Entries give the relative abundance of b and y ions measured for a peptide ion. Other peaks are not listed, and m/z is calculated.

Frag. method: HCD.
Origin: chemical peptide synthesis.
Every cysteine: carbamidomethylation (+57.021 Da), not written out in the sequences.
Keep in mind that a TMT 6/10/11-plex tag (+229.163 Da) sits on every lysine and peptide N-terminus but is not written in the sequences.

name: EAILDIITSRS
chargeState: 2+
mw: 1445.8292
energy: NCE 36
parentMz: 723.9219
peak_mz: [262.151,349.183,359.213,430.250,450.231,543.334,563.315,656.418,671.401,676.399,771.445,791.426,884.529,904.510,997.613,1017.594,1088.631,1098.661]
rel_int: [3,3,23,22,4,24,4,11,8,59,100,8,31,16,13,10,20,4]
ann: ["y_2","y_3","b_1","b_2","y_4","b_3","y_5","b_4","b_10 2+","y_6","b_5","y_7","b_6","y_8","b_7","y_9","y_10","b_8"]

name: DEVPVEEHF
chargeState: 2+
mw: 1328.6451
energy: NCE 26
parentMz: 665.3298
peak_mz: [303.145,345.197,432.188,474.240,561.230,573.308,582.790,670.361,757.352,769.429,856.420,898.472,1027.515]
rel_int: [31,5,11,6,6,35,62,3,11,18,2,39,100]
ann: ["y_2","b_1","y_3","b_2","y_4","b_3","b_8 2+","b_4","y_6","b_5","y_7","b_6","b_7"]

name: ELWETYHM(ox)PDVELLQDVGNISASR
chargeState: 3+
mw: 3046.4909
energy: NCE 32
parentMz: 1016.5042
peak_mz: [175.119,359.213,420.220,472.297,533.304,594.798,647.347,668.316,704.369,774.356,787.419,803.437,823.890,918.464,944.953,1001.495,1046.522,1051.530,1123.038,1159.607,1188.589,1272.691,1335.624,1401.733,1500.802,1712.881]
rel_int: [10,8,20,7,6,100,4,97,33,18,17,44,14,35,32,10,48,51,8,29,20,25,8,14,9,19]
ann: ["y_1","b_1","y_4","b_2","y_5","b_7 2+","y_6","b_8 2+","y_7","b_10 2+","b_4","y_8","b_11 2+","y_9","b_13 2+","b_14 2+","y_10","b_6","b_16 2+","y_11","b_7","y_12","b_8","y_13","y_14","y_16"]

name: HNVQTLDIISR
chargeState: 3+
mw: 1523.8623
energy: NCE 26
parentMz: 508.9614
peak_mz: [175.119,241.140,262.151,290.674,354.703,367.229,375.235,405.227,461.769,473.272,481.272,488.319,519.282,580.340,603.346,708.399,716.430,809.447,817.478,945.536]
rel_int: [9,58,9,64,76,24,27,45,3,3,42,39,24,79,100,18,48,9,88,36]
ann: ["y_1","b_2 2+","y_2","b_3 2+","b_4 2+","b_1","y_3","b_5 2+","b_6 2+","y_8 2+","b_2","y_4","b_7 2+","b_3","y_5","b_4","y_6","b_5","y_7","y_8"]

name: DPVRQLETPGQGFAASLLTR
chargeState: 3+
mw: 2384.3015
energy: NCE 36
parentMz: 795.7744
peak_mz: [175.119,276.167,345.197,349.213,389.251,413.243,469.785,502.335,534.306,541.318,584.830,589.367,609.336,633.356,659.859,660.404,661.867,697.419,725.896,731.441,754.407,825.478,827.941,863.460,878.509,898.978,923.003,935.531,938.562,942.494,972.537,999.036,1021.063,1055.578,1063.589,1067.605,1106.102,1120.611,1168.652,1217.664,1318.711,1322.727,1447.754,1450.785,1560.838,1688.897]
rel_int: [22,4,65,10,4,5,4,3,29,6,19,9,15,2,3,13,6,2,16,20,23,2,14,15,9,11,2,31,1,15,2,15,100,3,6,7,4,16,10,43,14,2,3,1,2,2]
ann: ["y_1","y_2","b_1","b_4 2+","y_3","b_5 2+","b_6 2+","y_4","b_7 2+","b_3","b_8 2+","y_5","y_12 2+","b_9 2+","y_13 2+","y_6","b_10 2+","b_4","b_11 2+","y_7","b_12 2+","b_5","b_13 2+","b_14 2+","y_8","b_15 2+","y_17 2+","y_9","b_6","b_16 2+","y_18 2+","b_17 2+","y_19 2+","b_18 2+","y_10","b_7","b_19 2+","y_11","b_8","y_12","y_13","b_10","y_14","b_11","y_15","y_16"]

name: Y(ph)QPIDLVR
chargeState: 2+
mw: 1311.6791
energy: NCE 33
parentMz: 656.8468
peak_mz: [175.119,274.187,387.271,473.200,502.298,601.258,615.382,698.311,712.435,811.395,840.494,926.422,1039.506,1138.575]
rel_int: [60,10,100,19,28,35,1,4,19,24,6,70,16,15]
ann: ["y_1","y_2","y_3","b_1","y_4","b_2","y_5","b_3","y_6","b_4","y_7","b_5","b_6","b_7"]

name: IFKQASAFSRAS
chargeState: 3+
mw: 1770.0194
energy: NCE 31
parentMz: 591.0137
peak_mz: [106.050,177.087,343.254,424.294,488.323,490.323,523.842,602.876,638.326,641.359,676.411,714.893,719.927,725.358,796.395,924.453]
rel_int: [4,6,30,24,32,4,38,72,16,16,42,100,34,28,22,14]
ann: ["y_1","y_2","b_1","b_3 2+","b_4 2+","b_2","b_5 2+","b_7 2+","y_6","y_10 2+","b_8 2+","y_11 2+","b_9 2+","y_7","y_8","y_9"]

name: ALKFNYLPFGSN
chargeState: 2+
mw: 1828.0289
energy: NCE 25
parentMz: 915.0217
peak_mz: [277.114,301.207,414.291,424.183,521.235,598.366,634.320,654.908,703.434,771.549,776.968,797.383,805.479,848.995,918.618,1032.661,1195.724,1308.808,1528.836]
rel_int: [2,3,3,2,92,17,10,100,8,4,31,2,24,41,4,3,11,46,1]
ann: ["y_3","b_1","b_2","y_4","y_5","b_6 2+","y_6","b_7 2+","b_8 2+","b_3","b_9 2+","y_7","b_10 2+","b_11 2+","b_4","b_5","b_6","b_7","y_11"]

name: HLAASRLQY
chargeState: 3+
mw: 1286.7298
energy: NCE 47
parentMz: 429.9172
peak_mz: [182.081,184.118,240.660,276.179,310.140,367.229,480.313,551.350,579.325,622.387,666.357,737.394,808.431]
rel_int: [5,8,2,2,1,100,10,4,1,1,4,6,4]
ann: ["y_1","b_1 2+","b_2 2+","b_3 2+","y_2","b_1","b_2","b_3","y_4","b_4","y_5","y_6","y_7"]

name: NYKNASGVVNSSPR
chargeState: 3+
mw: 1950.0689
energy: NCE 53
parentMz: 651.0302
peak_mz: [175.119,272.172,344.213,359.204,432.771,446.236,489.792,507.276,525.311,560.279,568.827,597.338,646.872,659.347,758.416,804.439,815.437,902.469,973.506,978.577,1087.549,1136.646]
rel_int: [94,52,100,13,13,16,26,26,22,9,32,51,6,3,1,1,4,4,3,1,3,1]
ann: ["y_1","y_2","b_1","y_3","b_3 2+","y_4","b_4 2+","b_2","b_5 2+","y_5","b_6 2+","b_7 2+","b_8 2+","y_6","y_7","y_13 2+","y_8","y_9","y_10","b_4","y_11","b_6"]

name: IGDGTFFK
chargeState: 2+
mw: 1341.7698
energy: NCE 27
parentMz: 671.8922
peak_mz: [343.254,376.276,400.276,515.303,523.344,572.324,670.413,673.372,771.460,820.440,828.482,943.509,967.509,1000.530]
rel_int: [26,15,6,100,10,4,8,8,4,6,74,3,4,20]
ann: ["b_1","y_1","b_2","b_3","y_2","b_4","y_3","b_5","y_4","b_6","y_5","y_6","b_7","y_7"]

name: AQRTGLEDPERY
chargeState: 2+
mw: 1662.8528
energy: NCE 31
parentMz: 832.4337
peak_mz: [301.207,338.182,493.285,550.799,564.278,679.305,741.897,985.563,1079.500,1100.590,1326.685]
rel_int: [1,4,1,6,87,3,7,6,1,100,3]
ann: ["b_1","y_2","b_7 2+","b_8 2+","y_4","y_5","b_11 2+","b_7","y_9","b_8","b_10"]